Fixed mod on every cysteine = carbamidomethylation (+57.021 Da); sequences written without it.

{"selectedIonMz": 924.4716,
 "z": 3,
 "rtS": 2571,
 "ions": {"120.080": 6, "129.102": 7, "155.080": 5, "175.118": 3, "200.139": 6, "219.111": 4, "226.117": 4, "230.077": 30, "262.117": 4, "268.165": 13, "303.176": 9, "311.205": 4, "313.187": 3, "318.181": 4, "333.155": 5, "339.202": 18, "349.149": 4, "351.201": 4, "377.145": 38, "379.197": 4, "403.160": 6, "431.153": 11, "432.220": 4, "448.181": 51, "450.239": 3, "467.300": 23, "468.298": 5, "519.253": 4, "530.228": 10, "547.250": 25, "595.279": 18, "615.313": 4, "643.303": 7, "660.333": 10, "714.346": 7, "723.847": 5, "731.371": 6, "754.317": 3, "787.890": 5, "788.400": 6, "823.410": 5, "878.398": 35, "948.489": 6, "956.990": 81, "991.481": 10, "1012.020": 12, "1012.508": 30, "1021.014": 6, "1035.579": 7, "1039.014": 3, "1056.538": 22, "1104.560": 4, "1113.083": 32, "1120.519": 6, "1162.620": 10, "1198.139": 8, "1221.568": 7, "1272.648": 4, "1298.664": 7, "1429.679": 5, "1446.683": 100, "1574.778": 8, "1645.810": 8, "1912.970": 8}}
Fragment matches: 120.080 is immonium F, 155.080 is PG internal, 175.118 is y1, 200.139 is AK internal, 219.111 is FA internal, 226.117 is QP internal, 230.077 is b2, 262.117 is NF internal, 268.165 is PGI internal, 303.176 is y2, 313.187 is LAQ internal, 318.181 is FAV internal, 333.155 is NFA internal, 339.202 is PGIA internal, 349.149 is a3, 377.145 is b3, 431.153 is b4-17, 432.220 is y3, 448.181 is b4, 467.300 is PGIAK internal, 519.253 is a5, 530.228 is b5-17, 547.250 is b5, 595.279 is y4, 643.303 is b6-17, 660.333 is b6, 714.346 is b7-17, 723.847 is y12(2+), 731.371 is b7, 787.890 is y13(2+), 823.410 is y14(2+), 878.398 is y7, 956.990 is y17(2+), 991.481 is y8, 1012.020 is y18-18(2+), 1012.508 is y18-17(2+), 1021.014 is y18(2+), 1056.538 is y19(2+), 1104.560 is y20-17(2+), 1113.083 is y20(2+), 1120.519 is y9, 1162.620 is y21(2+), 1198.139 is y22(2+), 1221.568 is y10, 1446.683 is y12, 1574.778 is y13, 1645.810 is y14, 1912.970 is y17
Possible peptides:
* DNFAVLAQPGIAKPQTELPADYEQR 0.98
Mods: none | Formula: C123H191N33O40 | Error: +0.1 ppm | Bond coverage: 18 of 24 | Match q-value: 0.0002 | Measured neutral mass: 2770.393 Da

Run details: The peptides result from digestion with trypsin. Setup: LTQ Orbitrap Elite, HCD.